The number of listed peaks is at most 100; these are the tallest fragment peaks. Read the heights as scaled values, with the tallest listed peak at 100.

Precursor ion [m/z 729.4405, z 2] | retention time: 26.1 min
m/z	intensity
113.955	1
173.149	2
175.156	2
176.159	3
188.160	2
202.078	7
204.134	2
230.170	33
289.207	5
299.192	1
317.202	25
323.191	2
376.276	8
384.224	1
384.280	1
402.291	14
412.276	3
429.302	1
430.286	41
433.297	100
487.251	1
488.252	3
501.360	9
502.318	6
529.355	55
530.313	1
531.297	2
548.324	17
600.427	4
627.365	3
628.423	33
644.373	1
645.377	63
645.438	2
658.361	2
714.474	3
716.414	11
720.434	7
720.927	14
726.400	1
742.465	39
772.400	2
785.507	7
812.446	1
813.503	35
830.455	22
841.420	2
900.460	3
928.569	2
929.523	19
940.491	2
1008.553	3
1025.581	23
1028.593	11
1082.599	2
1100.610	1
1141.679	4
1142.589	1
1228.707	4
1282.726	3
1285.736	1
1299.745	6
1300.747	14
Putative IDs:
1. (tmt)-SIVVNAPN(deam)GK(tmt) (prob. 0.99)
Modified residues: a TMT 6/10/11-plex tag on the N-terminus, deamidation on N8 and a TMT 6/10/11-plex tag on K10; Mass error: +0.6 ppm; Explained intensity: 88%; Bond coverage: 9 of 9; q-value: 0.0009; Residues whose order the peaks leave open: none
Assigned peaks: tag ion at 230.17 | a1 at 289.21 | b1 at 317.20 | y1 at 376.28 | int. VVNA at 384.22 | a2 at 402.29 | b2-H2O at 412.28 | b2 at 430.29 | y2 at 433.30 | a3 at 501.36 | b3 at 529.36 | y3-H2O at 530.31 | y3-NH3 at 531.30 | y3 at 548.32 | a4 at 600.43 | y4-H2O at 627.37 | b4 at 628.42 | y4 at 645.38 | a5 at 714.47 | y5 at 716.41 | precursor-H2O 2+ at 720.43 | precursor-NH3 2+ at 720.93 | b5 at 742.47 | a6 at 785.51 | b6 at 813.50 | y6 at 830.46 | y7 at 929.52 | b8-NH3 at 1008.55 | b8 at 1025.58 | y8 at 1028.59 | b9 at 1082.60 | y9 at 1141.68

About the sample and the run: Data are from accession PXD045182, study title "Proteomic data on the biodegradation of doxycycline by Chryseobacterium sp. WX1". Biological source: Chryseobacterium sp. P567. Digestion of the proteins employed trypsin. Tandem mass spectra were obtained on Orbitrap Exploris 480 by means of HCD fragmentation.